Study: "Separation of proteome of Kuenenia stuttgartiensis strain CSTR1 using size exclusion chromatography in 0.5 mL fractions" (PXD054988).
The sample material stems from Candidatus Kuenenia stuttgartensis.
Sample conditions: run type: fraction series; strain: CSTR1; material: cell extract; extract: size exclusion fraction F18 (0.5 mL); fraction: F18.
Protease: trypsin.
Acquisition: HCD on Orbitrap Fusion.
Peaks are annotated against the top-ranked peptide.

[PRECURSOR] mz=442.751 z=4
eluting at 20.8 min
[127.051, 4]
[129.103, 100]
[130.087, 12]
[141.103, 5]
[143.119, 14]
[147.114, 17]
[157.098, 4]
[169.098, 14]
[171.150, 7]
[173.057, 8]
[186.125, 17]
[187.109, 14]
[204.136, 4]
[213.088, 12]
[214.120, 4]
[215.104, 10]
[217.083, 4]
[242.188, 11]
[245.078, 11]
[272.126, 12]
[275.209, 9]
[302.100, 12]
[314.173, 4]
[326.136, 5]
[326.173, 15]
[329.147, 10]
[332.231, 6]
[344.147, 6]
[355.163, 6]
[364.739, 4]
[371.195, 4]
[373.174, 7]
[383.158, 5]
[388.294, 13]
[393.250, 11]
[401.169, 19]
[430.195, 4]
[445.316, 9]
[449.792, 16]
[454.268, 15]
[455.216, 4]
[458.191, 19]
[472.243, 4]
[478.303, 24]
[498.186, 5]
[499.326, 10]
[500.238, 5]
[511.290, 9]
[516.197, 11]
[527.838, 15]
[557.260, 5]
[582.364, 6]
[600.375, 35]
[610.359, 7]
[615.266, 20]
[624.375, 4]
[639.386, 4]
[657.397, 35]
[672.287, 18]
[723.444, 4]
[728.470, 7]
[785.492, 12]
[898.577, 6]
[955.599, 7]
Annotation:
y1 +K 147.114
y2 +K 275.209
y3 +I 388.294
y5 +PD 600.375
y6 +K[+57.0215] 785.492
y6++ 393.250
y7 +I 898.577
y7++ 449.792
y8 +G 955.599
y8++ 478.303
y9++ +V 527.838
b2 +VG 157.098
b3 +D 272.126
b4 +E 401.169
b5 +V 500.238
b6 +D 615.266
y1-NH3 130.087
y5-H2O 582.364
b4-H2O 383.158
a2 129.103
a4 373.174
a5 472.243
GD internal 173.057
VD-CO internal 187.109
PD internal 213.088
VD internal 215.104
DE-CO internal 217.083
IK internal 242.188
DE internal 245.078
GDE internal 302.100
VDV internal 314.173
DEV-H2O internal 326.136
PDI internal 326.173
DEV internal 344.147
DVVG internal 371.195
PDIK internal 454.268
IK[+57.0215]PD internal 511.290
Assignment: VGDEVDVVGIK[+57.0215]PDIKK
P(correct): 40%
Also possible: VGDEVDVVGIKPDIK[+57.0215]K - 10%; [+57.0215]-VGDEVDVVGIKPDIKK - 10%; VGDEVDVVGIKPD[+57.0215]IKK - 10%